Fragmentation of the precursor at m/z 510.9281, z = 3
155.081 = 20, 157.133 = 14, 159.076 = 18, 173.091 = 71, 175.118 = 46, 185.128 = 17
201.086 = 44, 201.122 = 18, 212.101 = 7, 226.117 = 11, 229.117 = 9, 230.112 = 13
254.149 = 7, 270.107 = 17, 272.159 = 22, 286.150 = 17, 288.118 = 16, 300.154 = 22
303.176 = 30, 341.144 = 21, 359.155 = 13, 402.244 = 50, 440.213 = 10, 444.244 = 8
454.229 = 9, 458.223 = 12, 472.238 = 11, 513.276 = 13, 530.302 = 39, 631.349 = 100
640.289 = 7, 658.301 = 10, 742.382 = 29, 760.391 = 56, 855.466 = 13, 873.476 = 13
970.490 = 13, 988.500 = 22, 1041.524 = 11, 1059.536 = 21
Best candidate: AESALADLETQVQR
How sure: secure
Also possible: none found
Precursor error: -4.0 ppm
Share of listed intensity explained: 96%
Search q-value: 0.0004
From protein: Non-muscle myosin II heavy chain (Q8SWQ7)
Measured neutral mass: 1529.762 Da
Residues the ladder does not order: A1-E2
Interpreted peaks: 157.133 is internal AL-CO, 159.076 is internal SA, 173.091 is a_2, 175.118 is y_1, 185.128 is internal AL, 201.086 is b_2, 201.122 is internal DL-CO, 212.101 is internal TQ-H2O, 229.117 is internal DL, 230.112 is internal TQ, 254.149 is internal SAL-H2O, 270.107 is b_3-H2O, 272.159 is internal SAL, 286.150 is y_2-NH3, 288.118 is b_3, 300.154 is internal LAD, 303.176 is y_2, 341.144 is b_4-H2O, 359.155 is b_4, 402.244 is y_3, 444.244 is a_5, 454.229 is b_5-H2O, 458.223 is internal ETQV, 472.238 is b_5, 513.276 is y_4-NH3, 530.302 is y_4, 631.349 is y_5, 640.289 is b_7-H2O, 658.301 is b_7, 742.382 is y_6-H2O, 760.391 is y_6, 855.466 is y_7-H2O, 873.476 is y_7, 970.490 is y_8-H2O, 988.500 is y_8, 1041.524 is y_9-H2O, 1059.536 is y_9

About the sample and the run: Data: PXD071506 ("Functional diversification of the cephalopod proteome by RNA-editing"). The study covers Homo sapiens and Doryteuthis pealeii. The protease here was trypsin. Tandem mass spectra were obtained on Orbitrap Exploris 480 by means of HCD fragmentation.